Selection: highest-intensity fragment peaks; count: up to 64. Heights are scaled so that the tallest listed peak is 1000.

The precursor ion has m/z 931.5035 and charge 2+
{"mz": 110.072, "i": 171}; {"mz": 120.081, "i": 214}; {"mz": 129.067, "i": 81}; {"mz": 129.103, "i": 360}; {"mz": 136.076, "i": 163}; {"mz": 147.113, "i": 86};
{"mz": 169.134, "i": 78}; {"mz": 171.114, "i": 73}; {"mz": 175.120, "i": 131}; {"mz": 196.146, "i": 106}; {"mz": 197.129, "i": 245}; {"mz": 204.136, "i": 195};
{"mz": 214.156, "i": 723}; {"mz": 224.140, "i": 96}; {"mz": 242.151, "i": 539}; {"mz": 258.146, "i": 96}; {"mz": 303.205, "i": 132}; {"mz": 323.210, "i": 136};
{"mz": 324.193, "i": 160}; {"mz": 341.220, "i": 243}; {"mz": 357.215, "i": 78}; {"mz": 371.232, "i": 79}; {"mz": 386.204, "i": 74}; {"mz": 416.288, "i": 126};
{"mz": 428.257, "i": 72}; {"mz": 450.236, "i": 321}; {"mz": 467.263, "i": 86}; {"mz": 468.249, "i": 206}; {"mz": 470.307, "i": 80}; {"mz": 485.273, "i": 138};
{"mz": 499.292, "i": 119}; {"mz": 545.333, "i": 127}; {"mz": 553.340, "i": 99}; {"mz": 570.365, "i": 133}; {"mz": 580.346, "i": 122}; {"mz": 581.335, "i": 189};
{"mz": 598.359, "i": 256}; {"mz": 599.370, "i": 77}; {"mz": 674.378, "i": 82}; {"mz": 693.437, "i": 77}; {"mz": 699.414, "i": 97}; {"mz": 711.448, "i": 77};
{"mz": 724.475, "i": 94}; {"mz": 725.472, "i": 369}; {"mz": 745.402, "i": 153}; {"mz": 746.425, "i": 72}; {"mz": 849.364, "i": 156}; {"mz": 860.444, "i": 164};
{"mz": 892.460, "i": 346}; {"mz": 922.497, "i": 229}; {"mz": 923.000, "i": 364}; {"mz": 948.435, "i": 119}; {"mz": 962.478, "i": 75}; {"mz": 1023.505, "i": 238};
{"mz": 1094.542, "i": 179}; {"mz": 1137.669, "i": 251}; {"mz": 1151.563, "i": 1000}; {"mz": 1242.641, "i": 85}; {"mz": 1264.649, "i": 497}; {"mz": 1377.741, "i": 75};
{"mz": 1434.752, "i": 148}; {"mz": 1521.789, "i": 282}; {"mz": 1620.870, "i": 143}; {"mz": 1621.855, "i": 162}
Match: QIVSGLIGAYDAEELVGK
Confidence in the match: 0.99
Chemical formula: C83H136N20O28 | Theoretical neutral mass: 1860.9833 Da | Precursor error: +4.9 ppm | Backbone bonds with an ion: 15 of 17 | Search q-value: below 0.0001 | Species: Methanococcus maripaludis | Observed mass: 1860.992 Da | Residues the ladder does not order: Q1-I2, D11-A12
Marked peaks:
147.11 y1+ +K
204.14 y2+ +G
303.21 y3+ +V
416.29 y4+ +L
545.33 y5+ +E
674.38 y6+ +E
860.44 y8+ +DA
1023.51 y9+ +Y
1094.54 y10+ +A
1151.56 y11+ +G
1264.65 y12+ +I
1377.74 y13+ +L
1434.75 y14+ +G
1521.79 y15+ +S
1620.87 y16+ +V
242.15 b2+ +QI
341.22 b3+ +V
428.26 b4+ +S
485.27 b5+ +G
598.36 b6+ +L
711.45 b7+ +I
129.10 y1-H2O+
224.14 b2-H2O+
323.21 b3-H2O+
324.19 b3-NH3+
467.26 b5-H2O+
468.25 b5-NH3+
580.35 b6-H2O+
581.34 b6-NH3+
693.44 b7-H2O+
214.16 a2+
570.37 a6+
922.50 precursor-H2O++
923.00 precursor-NH3++
129.07 internal GA
171.11 internal GL
258.15 internal SGL
357.22 internal IVSG
371.23 internal SGLI
136.08 immonium Y

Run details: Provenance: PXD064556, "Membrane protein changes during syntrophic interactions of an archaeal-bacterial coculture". The study covers Nitratidesulfovibrio vulgaris str. Hildenborough and Methanococcus maripaludis S2. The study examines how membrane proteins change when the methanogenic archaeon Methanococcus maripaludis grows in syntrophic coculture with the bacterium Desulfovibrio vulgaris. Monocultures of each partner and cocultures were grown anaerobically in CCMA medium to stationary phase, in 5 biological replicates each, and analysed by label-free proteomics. The sample: material: whole cells; medium: CCMA medium, anaerobic, 37 °C; time: stationary phase. Cleavage enzyme: trypsin. Data were collected with HCD fragmentation on Orbitrap Exploris 480.